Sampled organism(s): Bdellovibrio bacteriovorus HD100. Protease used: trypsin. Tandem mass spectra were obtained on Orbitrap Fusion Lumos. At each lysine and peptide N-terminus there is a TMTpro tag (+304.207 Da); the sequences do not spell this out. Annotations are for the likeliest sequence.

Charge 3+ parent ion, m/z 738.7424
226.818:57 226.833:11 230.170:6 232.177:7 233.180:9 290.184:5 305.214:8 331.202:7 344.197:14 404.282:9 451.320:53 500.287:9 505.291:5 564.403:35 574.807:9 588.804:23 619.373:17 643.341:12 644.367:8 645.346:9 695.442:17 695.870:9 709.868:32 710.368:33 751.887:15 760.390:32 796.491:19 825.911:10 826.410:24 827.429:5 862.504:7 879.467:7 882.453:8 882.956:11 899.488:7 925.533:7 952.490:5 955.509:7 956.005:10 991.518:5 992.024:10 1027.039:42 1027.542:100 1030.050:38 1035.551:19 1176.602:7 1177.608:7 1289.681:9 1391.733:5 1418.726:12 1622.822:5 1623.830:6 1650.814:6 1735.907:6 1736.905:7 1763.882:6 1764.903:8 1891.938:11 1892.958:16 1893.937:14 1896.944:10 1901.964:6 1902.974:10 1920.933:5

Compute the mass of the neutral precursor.
2213.205 Da = 3 × (m/z − 1.00728).

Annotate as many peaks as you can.
y1 451.320; y2 564.403; y3 695.442; y4 796.491; y5 925.533; b2 505.291; b3++ 331.202; b8 1176.602; b8++ 588.804; b9 1289.681; b9++ 645.346; b10 1418.726; b10++ 709.868; b11++ 760.390; b12 1650.814; b12++ 825.911; b13++ 882.453; b3-NH3 644.367; b6-NH3 899.488; a12 1622.822; intact tag 305.214; b10++ isotope 710.368; b13++ isotope 882.956; b8 isotope 1177.608; a12 isotope 1623.830

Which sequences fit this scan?
AERPASMELETMLK
Posterior probability: 0.99

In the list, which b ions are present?
b2, b3, b8, b9, b10, b11, b12 and b13.